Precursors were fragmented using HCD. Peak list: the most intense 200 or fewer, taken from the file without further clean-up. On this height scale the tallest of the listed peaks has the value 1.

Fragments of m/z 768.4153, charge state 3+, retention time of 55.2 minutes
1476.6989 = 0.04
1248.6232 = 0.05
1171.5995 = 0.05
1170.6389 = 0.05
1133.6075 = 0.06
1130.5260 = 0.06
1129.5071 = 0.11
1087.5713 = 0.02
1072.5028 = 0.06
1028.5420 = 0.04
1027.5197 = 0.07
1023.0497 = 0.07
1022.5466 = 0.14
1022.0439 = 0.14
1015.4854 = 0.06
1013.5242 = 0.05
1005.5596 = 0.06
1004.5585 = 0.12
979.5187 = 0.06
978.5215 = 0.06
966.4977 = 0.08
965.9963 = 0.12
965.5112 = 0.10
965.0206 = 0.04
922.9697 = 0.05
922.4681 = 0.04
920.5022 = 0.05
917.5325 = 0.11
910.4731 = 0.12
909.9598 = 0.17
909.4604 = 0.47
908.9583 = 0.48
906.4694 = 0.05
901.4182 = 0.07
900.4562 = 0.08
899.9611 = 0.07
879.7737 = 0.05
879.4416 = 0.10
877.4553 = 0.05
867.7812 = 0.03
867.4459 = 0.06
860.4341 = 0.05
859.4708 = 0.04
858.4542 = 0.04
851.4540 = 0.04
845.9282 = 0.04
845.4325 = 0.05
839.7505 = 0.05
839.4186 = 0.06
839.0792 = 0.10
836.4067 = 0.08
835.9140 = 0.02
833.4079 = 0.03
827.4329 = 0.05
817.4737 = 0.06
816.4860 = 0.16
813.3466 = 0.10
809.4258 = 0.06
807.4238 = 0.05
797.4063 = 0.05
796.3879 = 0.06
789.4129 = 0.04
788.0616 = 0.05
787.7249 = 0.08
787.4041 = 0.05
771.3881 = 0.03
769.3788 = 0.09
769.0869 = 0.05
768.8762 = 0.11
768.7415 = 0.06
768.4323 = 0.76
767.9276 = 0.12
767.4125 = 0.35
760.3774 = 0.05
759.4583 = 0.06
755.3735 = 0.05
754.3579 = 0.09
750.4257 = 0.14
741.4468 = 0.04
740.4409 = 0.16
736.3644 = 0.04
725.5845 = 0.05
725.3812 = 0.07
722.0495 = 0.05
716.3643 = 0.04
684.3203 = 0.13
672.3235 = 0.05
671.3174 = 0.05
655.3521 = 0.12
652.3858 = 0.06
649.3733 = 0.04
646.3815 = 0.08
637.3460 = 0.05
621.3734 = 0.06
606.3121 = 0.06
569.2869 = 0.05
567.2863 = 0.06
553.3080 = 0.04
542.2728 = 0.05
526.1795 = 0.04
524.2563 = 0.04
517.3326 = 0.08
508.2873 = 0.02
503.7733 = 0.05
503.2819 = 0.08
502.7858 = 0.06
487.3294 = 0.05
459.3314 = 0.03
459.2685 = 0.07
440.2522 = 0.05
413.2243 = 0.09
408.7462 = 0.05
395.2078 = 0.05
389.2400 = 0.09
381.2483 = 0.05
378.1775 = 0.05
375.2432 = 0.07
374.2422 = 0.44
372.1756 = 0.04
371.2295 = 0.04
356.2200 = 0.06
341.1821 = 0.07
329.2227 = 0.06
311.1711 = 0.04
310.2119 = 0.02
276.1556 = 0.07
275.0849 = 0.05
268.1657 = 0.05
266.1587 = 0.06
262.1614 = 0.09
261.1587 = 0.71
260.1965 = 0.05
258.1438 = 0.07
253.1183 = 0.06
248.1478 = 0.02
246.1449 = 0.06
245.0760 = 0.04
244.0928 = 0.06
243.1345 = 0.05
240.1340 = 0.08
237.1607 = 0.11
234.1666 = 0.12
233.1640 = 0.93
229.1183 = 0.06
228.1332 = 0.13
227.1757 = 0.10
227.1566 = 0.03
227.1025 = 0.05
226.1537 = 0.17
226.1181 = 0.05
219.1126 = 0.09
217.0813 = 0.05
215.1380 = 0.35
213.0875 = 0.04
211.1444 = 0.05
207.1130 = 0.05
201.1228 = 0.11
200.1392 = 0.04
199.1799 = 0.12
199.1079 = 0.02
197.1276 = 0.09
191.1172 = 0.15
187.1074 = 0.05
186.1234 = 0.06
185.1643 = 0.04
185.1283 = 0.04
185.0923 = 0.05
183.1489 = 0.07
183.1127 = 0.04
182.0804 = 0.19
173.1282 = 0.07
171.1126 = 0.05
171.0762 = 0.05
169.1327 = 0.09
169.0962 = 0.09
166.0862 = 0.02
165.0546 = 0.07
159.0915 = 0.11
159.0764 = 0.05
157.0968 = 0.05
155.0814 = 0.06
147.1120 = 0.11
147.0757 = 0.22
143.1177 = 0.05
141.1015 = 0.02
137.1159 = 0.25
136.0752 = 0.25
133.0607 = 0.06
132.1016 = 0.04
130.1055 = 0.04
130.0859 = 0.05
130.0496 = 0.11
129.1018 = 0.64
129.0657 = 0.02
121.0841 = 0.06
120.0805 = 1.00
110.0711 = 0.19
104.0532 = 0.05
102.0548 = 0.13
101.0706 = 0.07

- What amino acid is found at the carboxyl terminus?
  That is lysine (K).

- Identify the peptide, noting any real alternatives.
  FILLPKDVEDESTGLEKIEK 99%

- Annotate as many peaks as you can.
  immonium E 102.0548
immonium F 120.0805
immonium F iso1 121.0841
y1-H2O 129.1018
y1-NH3 130.0859
y1-H2O iso1 130.1055
y1 147.1120
a2 233.1640
a2 iso1 234.1666
y2-H2O 258.1438
b2 261.1587
b2 iso1 262.1614
y2 276.1556
internal PKD 341.1821
y3-H2O 371.2295
b3 374.2422
b3 iso1 375.2432
y3 389.2400
y7(2+) 408.7462
internal PKDV 440.2522
y8(2+) 459.2685
a4 459.3314
b4 487.3294
y9(2+) 502.7858
y4 517.3326
y5 646.3815
internal PKDVED 684.3203
y6 759.4583
y14(2+) 796.3879
y7 816.4860
y15(2+) 860.4341
y16-H2O(2+) 899.9611
y16-H2O(2+) iso1 900.4562
y16(2+) 908.9583
y16(2+) iso1 909.4604
y16(2+) iso2 909.9598
y8 917.5325
y17(2+) 965.5112
y9 1004.5585
y9 iso1 1005.5596
y18-NH3(2+) 1013.5242
y18(2+) 1022.0439
y18(2+) iso1 1022.5466
y18(2+) iso2 1023.0497
y10 1133.6075
b10 1170.6389
y11 1248.6232

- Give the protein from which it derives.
  Serpin B5 (SERPINB5, P36952), residues 229 to 248.